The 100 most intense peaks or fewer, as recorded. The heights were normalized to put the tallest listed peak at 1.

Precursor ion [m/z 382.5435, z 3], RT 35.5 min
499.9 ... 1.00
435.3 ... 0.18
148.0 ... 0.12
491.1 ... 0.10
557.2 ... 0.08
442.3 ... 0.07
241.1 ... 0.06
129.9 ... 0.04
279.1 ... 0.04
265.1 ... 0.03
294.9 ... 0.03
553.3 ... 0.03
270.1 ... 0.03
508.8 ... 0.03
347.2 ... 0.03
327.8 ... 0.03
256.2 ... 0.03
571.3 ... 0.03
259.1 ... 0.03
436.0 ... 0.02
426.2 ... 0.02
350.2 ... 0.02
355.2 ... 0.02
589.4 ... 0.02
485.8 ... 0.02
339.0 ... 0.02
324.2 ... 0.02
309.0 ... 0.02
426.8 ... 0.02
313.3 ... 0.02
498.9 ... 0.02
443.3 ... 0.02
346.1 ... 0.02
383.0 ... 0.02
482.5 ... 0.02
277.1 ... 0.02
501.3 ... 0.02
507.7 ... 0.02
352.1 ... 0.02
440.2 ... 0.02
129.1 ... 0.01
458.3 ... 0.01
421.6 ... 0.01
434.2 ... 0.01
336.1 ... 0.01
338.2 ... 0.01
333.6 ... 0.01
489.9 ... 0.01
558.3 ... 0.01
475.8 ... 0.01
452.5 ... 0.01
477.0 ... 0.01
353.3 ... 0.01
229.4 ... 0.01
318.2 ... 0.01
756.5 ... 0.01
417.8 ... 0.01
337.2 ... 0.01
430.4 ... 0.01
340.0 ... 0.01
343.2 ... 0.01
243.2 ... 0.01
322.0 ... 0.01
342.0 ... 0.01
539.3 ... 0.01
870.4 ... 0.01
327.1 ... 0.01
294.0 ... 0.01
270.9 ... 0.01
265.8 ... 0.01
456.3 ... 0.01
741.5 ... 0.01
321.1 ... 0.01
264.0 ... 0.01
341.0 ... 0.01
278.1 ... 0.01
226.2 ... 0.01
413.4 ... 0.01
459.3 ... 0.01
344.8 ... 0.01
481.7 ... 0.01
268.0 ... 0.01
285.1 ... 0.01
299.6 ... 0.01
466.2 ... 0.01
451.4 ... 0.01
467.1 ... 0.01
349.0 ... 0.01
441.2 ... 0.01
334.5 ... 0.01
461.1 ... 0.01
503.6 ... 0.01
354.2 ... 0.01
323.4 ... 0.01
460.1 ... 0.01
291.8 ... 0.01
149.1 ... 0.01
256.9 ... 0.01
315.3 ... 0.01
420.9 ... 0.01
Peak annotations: 148.0 is y1 | 589.4 is y5 | 557.2 is b5 | 279.1 is b5^2 | 435.3 is b8^2 | 499.9 is b9^2 | 259.1 is y2-H2O | 270.1 is b5-H2O^2 | 426.2 is b8-H2O^2 | 491.1 is b9-H2O^2 or b9-NH3^2 | 558.3 is b5 iso1
Possible identities: {"NKQSVKALEE": 0.99}
Mods: none
Molecular formula: C48H84N14O18
Calculated mass: 1144.6088 Da
Intensity explained: 56%
Cleavages seen: 3 of 9
Protein: Elongation factor 3 (tef3, O94489)
Residues: 7-16
Species: Schizosaccharomyces pombe
Precursor neutral mass: 1144.609 Da
Order not shown by the fragments: N1-V5, K6-L8

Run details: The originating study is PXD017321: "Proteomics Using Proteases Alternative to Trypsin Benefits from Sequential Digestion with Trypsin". Sample organism: Schizosaccharomyces pombe OY26. The sample: strain: oy26; material: whole cell lysate; extract: in-gel digest with GluC. Protein digestion was performed with Glu-C. Instrument and fragmentation method: LTQ Orbitrap Elite, CID. Fragment masses are of low resolution, good to about 0.5 m/z.